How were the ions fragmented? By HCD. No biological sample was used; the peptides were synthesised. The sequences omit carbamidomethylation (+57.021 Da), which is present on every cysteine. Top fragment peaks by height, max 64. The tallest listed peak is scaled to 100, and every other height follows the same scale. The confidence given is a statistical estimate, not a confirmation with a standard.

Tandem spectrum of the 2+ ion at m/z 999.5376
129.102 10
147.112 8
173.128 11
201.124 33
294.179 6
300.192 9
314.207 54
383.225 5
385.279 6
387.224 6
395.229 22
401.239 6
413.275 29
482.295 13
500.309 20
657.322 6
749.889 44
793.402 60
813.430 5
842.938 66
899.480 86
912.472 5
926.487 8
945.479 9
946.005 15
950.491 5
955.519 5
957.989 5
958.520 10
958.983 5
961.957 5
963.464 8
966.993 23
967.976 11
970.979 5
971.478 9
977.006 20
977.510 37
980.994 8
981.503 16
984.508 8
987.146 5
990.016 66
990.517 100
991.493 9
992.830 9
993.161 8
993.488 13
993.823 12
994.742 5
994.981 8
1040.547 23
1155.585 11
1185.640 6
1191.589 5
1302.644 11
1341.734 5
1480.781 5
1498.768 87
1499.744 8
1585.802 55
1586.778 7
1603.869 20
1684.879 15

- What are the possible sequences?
  TVIVSPVFDNIRFDTFK (very strong, 99%)

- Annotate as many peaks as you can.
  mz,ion
990.517,prec-18^2
1498.768,y12
899.480,y15^2
842.938,y14^2
793.402,y13^2
1585.802,y13
314.207,b3
749.889,y12^2
201.124,b2
413.275,b4
1040.547,y8
395.229,y3
500.309,b5
1603.869,b14
1684.879,y14
482.295,b5-18
1302.644,y10
173.128,a2
1155.585,y9
958.520,b9
129.102,y1-18
300.192,int. IVS
147.112,y1
926.487,b16^2
657.322,y5
294.179,y2
385.279,a4
1185.640,b11
1341.734,b12
1480.781,y12-18
813.430,y6

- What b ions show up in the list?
  b2, b3, b4, b5, b9, b11, b12, b14 and b16.

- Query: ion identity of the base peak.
  The peak at m/z 990.517 belongs to prec-18^2, i.e. the whole peptide after loss of water.

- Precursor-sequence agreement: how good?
  Error in ppm: -0.8 (calculated m/z 999.5384).

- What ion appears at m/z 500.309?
  It is b5 at m/z 500.309: the first 5 residues (TVIVS), charge 1+.